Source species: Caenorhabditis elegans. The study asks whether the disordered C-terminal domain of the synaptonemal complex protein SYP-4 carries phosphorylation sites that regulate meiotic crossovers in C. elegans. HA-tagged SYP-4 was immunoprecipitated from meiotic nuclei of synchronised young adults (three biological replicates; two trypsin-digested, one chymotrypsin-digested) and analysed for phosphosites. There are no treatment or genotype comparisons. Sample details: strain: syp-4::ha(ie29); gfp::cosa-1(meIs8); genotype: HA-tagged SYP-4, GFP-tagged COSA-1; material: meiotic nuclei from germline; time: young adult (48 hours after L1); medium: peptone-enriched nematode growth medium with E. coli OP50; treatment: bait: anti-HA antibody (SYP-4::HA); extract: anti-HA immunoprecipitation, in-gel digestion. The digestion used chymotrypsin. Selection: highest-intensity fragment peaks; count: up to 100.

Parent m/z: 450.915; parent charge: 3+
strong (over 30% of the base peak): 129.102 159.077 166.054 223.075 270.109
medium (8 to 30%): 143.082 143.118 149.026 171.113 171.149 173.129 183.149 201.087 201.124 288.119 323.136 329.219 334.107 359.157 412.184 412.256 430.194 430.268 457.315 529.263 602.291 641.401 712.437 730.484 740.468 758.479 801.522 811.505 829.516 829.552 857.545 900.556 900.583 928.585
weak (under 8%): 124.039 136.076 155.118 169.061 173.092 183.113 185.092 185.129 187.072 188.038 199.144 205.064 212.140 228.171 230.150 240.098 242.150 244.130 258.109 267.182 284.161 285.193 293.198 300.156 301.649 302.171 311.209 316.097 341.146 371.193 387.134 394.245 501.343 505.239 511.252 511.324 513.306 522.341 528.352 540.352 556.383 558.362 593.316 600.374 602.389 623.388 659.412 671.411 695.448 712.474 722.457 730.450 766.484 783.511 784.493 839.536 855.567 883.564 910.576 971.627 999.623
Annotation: {"166.054": "y1 +M(+15.99)", "223.075": "y2 +G", "230.150": "b2 +KT", "329.219": "b3 +V", "457.315": "b4 +K", "558.362": "b5 +T", "659.412": "b6 +T", "758.479": "b7 +V", "857.545": "b8 +V", "928.585": "b9 +A", "999.623": "b10 +A", "159.077": "y2-CH4SO", "205.064": "y2-H2O", "288.119": "y3-CH4SO", "334.107": "y3-H2O", "359.157": "y4-CH4SO", "430.194": "y5-CH4SO", "529.263": "y6-CH4SO", "212.140": "b2-H2O", "311.209": "b3-H2O", "540.352": "b5-H2O", "641.401": "b6-H2O", "740.468": "b7-H2O", "839.536": "b8-H2O", "910.576": "b9-H2O", "730.484": "a7", "829.552": "a8", "971.627": "a10", "240.098": "internal AEG-H2O", "242.150": "internal VAA", "258.109": "internal AEG", "284.161": "internal TTV-H2O", "302.171": "internal TTV", "371.193": "internal VAAE", "430.268": "internal TVKT"}
Candidate peptides:
1) KTVKTTVVAAEGM(+15.99)	confident, 99%
Mods: oxidation on M13; Monoisotopic mass: 1349.7225 Da; Explained intensity: 49%; Bond coverage: 11 of 12; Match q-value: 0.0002; Protein match: Large ribosomal subunit protein uL2 (rpl-8, Q9XVF7); Organism: Caenorhabditis elegans; Neutral mass: 1349.723 Da; Residues the ladder does not order: K1-T2